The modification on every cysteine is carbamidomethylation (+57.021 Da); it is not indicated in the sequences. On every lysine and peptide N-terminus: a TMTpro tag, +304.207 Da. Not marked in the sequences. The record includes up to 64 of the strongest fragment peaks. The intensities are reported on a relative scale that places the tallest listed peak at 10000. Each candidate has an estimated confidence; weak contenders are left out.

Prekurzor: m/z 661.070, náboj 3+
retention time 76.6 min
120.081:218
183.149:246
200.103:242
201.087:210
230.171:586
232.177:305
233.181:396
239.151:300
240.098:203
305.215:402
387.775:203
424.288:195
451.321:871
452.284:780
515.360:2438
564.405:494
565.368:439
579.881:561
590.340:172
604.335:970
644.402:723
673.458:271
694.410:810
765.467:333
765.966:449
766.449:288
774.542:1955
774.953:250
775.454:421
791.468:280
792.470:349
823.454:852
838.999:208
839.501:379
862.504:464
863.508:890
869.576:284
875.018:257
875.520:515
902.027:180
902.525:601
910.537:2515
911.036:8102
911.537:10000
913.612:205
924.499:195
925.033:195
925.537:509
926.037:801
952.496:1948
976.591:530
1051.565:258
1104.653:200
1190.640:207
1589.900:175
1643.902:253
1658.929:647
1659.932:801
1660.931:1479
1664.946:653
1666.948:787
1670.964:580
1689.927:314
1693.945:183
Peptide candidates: {"FLEEEVRPLLK": "very high"}
Modifications: only the fixed ones
Monoisotopic mass: 1980.1905 Da
Cleavages seen: 9 of 10
From protein: Adenylosuccinate lyase (Adsl, P54822)
Species: Mus musculus
Neutral mass: 1980.188 Da
Order not fixed by the main ion series: P8-L9
Peak assignments: 120.081 = imm(F), 305.215 = tag ion, 387.775 = y4(2+), 424.288 = a1, 451.321 = y1, 452.284 = b1, 515.360 = y6(2+), 564.405 = y2, 565.368 = b2, 579.881 = y7(2+), 604.335 = b7(2+), 644.402 = y8(2+), 694.410 = b3, 765.467 = y10(2+), 765.966 = y10(2+) iso1, 774.542 = y4, 823.454 = b4, 913.612 = y5-NH3, 924.499 = a5, 952.496 = b5, 1051.565 = b6, 1190.640 = b7-NH3

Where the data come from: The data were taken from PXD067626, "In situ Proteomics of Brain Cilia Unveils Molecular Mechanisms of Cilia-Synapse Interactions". This one is from Mus musculus. The sample: extract: streptavidin-enriched biotinylated proteins; fraction: fraction 6. Digestion: trypsin. The experiment used HCD for fragmentation.